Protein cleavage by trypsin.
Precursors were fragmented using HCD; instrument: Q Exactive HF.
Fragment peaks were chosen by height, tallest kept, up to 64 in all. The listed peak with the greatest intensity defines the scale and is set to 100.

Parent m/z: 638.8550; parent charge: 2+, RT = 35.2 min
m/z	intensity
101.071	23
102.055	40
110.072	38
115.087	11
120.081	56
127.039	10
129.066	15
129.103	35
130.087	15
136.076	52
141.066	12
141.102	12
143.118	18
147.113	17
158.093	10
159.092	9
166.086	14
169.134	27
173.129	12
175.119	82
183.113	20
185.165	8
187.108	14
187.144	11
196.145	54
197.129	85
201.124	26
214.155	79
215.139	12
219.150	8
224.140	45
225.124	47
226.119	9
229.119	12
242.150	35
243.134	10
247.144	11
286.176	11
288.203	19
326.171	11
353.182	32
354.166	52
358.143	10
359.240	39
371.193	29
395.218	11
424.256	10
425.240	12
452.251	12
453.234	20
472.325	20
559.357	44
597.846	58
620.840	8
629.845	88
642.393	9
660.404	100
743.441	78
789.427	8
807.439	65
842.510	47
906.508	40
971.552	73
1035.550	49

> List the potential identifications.
QLEVM(ox)TSIALR
Probability correct: 0.99
Could also be: -

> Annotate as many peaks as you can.
y1: 175.12
y2: 288.20
y3: 359.24
y4: 472.33
y5: 559.36
y6: 660.40
y7: 807.44
y8: 906.51
y9: 1035.55
b2: 242.15
b3: 371.19
y1-NH3: 158.09
y6-H2O: 642.39
y7-CH4SO: 743.44
y7-H2O: 789.43
y7-H2O^2: 395.22
y8-CH4SO: 842.51
y9-CH4SO: 971.55
b2-H2O: 224.14
b2-NH3: 225.12
b3-H2O: 353.18
b3-NH3: 354.17
b4-H2O: 452.25
b4-NH3: 453.23
a1: 101.07
a2: 214.16
precursor-H2O^2: 629.85
internal SI-CO: 173.13
internal SI-H2O: 183.11
internal SI: 201.12
internal LE-CO: 215.14
internal EV: 229.12
internal LE: 243.13
imm. E: 102.06